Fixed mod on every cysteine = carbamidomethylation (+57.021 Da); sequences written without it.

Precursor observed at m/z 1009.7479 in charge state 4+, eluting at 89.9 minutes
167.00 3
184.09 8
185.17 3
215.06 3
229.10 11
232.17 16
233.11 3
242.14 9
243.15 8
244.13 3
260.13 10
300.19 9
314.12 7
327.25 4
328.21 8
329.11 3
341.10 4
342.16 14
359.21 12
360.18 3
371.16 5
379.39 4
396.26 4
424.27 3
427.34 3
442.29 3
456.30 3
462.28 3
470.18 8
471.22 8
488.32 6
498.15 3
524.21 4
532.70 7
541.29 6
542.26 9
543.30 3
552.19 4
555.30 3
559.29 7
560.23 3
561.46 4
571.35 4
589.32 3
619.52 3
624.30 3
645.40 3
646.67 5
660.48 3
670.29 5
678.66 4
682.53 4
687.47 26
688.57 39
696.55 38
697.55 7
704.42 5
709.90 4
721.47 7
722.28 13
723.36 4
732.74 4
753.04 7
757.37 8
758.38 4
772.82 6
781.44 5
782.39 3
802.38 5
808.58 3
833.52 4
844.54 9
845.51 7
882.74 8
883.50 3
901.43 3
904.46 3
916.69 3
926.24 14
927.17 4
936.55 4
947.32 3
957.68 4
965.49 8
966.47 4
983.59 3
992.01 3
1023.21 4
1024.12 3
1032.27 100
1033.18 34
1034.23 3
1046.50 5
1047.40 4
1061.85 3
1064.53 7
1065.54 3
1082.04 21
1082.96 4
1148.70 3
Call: QMVEAYDQVGGNVIGALEVPDSETDKYGIISPGKQDGR (confidence 99%)
Mods: none | Chemical formula: C173H275N47O62S | Precursor mass error: +2.3 ppm | Backbone bonds with an ion: 15 of 37 | Order taken from the database: Q1-M2, D7-Q8, G10-V13, I14-V19, P20-D21, S22-I29, G33-D36, G37-R38
Assigned peaks:
  1032.27 y(19)++
  688.57 y(19)+++
  696.55 b(13)++
  232.17 y(2)
  926.24 y(17)++
  342.16 b(3)-NH3
  722.28 b(6)
  359.21 b(3)
  260.13 b(2)
  844.54 y(8)
  542.26 b(5)-NH3
  242.14 b(2)-H2O
  757.37 y(7)
  965.49 b(8)
  882.74 y(25)+++ or y(16)++
  559.29 b(5)
  1064.53 b(9)
  488.32 b(4)
  723.36 b(6) iso1
  957.68 y(9)
  966.47 b(8) iso1
  758.38 y(7) iso1
  360.18 b(3) iso1
  660.48 y(6)
  543.30 b(5)-NH3 iso1
  1065.54 b(9) iso1
  560.23 b(5) iso1

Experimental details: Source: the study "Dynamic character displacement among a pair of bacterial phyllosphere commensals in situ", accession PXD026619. The study covers Rhizobium sp. Leaf68 and Sphingomonas sp. Leaf257. Digestion protease: trypsin. Mass spectrometer: Orbitrap Fusion. Fragmentation method: HCD. Fragments were measured at unit resolution, so match them within 0.5 m/z.